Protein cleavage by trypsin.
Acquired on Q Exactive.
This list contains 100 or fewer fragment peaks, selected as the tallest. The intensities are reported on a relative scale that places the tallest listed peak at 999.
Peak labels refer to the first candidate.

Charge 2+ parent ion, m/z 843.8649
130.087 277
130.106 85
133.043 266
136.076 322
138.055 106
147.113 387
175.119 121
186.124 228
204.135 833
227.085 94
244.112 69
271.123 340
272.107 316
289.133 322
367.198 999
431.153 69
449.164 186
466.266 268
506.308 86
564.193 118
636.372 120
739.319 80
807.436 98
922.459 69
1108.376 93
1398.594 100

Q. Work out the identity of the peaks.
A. 130.087 -> y1-NH3, 133.043 -> a1, 136.076 -> Y immonium, 147.113 -> y1, 186.124 -> y2-H2O, 204.135 -> y2, 271.123 -> b2-H2O, 272.107 -> b2-NH3, 289.133 -> b2, 367.198 -> y3, 431.153 -> b3-H2O, 449.164 -> b3, 466.266 -> y4, 564.193 -> b4, 636.372 -> y6, 807.436 -> y8, 922.459 -> y9, 1108.376 -> b10, 1398.594 -> y13

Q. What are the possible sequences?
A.
1. C[Carbamidomethyl]KC[Carbamidomethyl]DNSDGNGLVYGK (0.99)

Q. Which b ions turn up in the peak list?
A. b2, b3, b4 and b10.

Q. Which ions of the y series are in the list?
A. y1, y2, y3, y4, y6, y8, y9 and y13.

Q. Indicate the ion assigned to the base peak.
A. mz=367.198; ion=y3; description=the last 3 residues (YGK), charge 1+

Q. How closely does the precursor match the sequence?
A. We calculate m/z 843.8642, so the error is +0.9 ppm.